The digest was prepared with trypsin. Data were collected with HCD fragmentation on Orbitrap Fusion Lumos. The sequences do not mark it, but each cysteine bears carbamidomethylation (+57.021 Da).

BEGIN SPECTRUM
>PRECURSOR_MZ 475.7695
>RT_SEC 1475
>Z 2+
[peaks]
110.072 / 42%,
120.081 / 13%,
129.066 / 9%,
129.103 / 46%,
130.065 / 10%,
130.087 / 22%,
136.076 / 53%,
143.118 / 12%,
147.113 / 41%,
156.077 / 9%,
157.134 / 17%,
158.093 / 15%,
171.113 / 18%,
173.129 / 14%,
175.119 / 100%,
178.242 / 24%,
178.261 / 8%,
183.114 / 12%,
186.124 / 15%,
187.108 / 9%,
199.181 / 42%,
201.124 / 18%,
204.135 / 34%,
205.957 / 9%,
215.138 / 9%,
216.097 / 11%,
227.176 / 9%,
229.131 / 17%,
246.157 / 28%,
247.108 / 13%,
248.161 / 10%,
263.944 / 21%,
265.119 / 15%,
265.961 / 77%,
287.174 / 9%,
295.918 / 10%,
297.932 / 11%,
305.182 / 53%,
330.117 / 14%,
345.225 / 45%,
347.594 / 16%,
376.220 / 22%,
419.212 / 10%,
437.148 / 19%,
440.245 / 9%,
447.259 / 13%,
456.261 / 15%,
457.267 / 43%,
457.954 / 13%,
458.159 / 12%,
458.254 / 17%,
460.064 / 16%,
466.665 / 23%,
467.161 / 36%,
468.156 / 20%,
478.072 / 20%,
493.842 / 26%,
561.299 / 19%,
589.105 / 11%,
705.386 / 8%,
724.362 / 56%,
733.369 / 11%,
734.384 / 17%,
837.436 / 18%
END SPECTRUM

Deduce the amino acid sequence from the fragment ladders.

Precursor m/z = 475.7695, charge = 2+, neutral mass = 949.524 Da.

y-ion ladder, read starting at the C-terminus, from H2O plus a proton (19.018):
y1 147.113: +128.095 = K
y2 248.161: +101.048 = T
y ion 376.220: +128.059 = tentatively Q, or A + G, order unknown
y ion 447.259: +71.039 = A
y ion 561.299: +114.040 = N
y ion 724.362: +163.063 = Y
y ion 837.436: +113.074 = L/I
Going from the last y ion to the whole peptide (MH+): 113.10 = L/I

These singly charged ions give only part of the sequence: LLYNA{128.059}TK. L is written for L/I.

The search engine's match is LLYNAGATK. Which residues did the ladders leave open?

128.059 Da is GA, whose residues add up to 128.059.
The whole peptide comes to 949.523 Da, against 949.524 measured.

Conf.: 0.98
Fragment annotation:
ion	m/z
y1	147.11
y2	248.16
y4	376.22
y5	447.26
y6	561.30
y7	724.36
y8	837.44
b2	227.18
y1-H2O	129.10
y1-NH3	130.09
a2	199.18
immonium Y	136.08